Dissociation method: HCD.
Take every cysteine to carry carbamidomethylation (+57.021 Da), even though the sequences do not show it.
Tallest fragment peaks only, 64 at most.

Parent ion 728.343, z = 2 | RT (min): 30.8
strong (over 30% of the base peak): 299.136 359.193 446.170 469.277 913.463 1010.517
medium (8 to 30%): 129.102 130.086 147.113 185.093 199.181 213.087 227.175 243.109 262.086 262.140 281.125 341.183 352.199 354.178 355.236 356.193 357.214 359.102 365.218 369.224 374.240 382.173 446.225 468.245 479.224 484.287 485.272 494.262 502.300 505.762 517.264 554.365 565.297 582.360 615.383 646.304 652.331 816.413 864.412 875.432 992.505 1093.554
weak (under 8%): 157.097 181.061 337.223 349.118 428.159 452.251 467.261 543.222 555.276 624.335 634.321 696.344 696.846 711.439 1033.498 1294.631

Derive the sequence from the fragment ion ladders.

Precursor: m/z 728.343; charge: 2+; neutral mass: 1454.671 Da.

y ladder, read from the C-terminal end, beginning with water plus a proton (19.018):
y1 147.113: +128.095 = K
y2 262.140: +115.027 = D
y3 359.193: +97.053 = P
y4 446.225: +87.032 = S
y5 517.264: +71.039 = A
y6 646.304: +129.040 = E
y8 816.413: +170.109 = a gap, perhaps A + V, or G + L/I
y9 913.463: +97.050 = P
y10 1010.517: +97.054 = P
Spacing between the final y ion and MH+: 445.16 = a stretch of undetermined residues

Starting from a proton (1.007), the b series reads from the N-terminus:
b2 185.093: +184.086 = a gap, perhaps P + S
b3 299.136: +114.043 = N
b4 446.170: +147.034 = M(+15.99)
b5 543.222: +97.052 = P

Putting the steps together: [gap 184.086]NM(ox)PP[gap 170.109]EASPDK. This is not a full sequence.

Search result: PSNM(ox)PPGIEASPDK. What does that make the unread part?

184.086: PS, 184.085 by calculation
170.109: GI, 170.106 by calculation
Total: 1454.671 Da calculated, 1454.671 Da from the precursor.

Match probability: 99%
Fragment annotation: [(129.10, "y1-H2O"), (130.09, "y1-NH3"), (147.11, "y1"), (157.10, "a2"), (185.09, "b2"), (213.09, "int(PD)"), (262.09, "int(NM(ox))"), (262.14, "y2"), (281.13, "b3-H2O"), (299.14, "b3"), (341.18, "y3-H2O"), (349.12, "int(SNM(ox))"), (359.19, "y3"), (365.22, "int(PPGI)"), (382.17, "b4-CH4SO"), (428.16, "b4-H2O"), (446.17, "b4"), (446.23, "y4"), (468.25, "int(PGIEA)"), (479.22, "b5-CH4SO"), (494.26, "int(PPGIE)"), (505.76, "y10++"), (517.26, "y5"), (543.22, "b5"), (555.28, "int(PGIEAS)"), (565.30, "int(PPGIEA)"), (646.30, "y6"), (696.34, "parent-CH4SO++"), (696.85, "parent-CH4SO++ isotope"), (816.41, "y8"), (875.43, "b9-CH4SO"), (913.46, "y9"), (992.51, "y10-H2O"), (1010.52, "y10"), (1033.50, "b11-CH4SO"), (1093.55, "y11-CH4SO"), (1294.63, "y13-CH4SO")]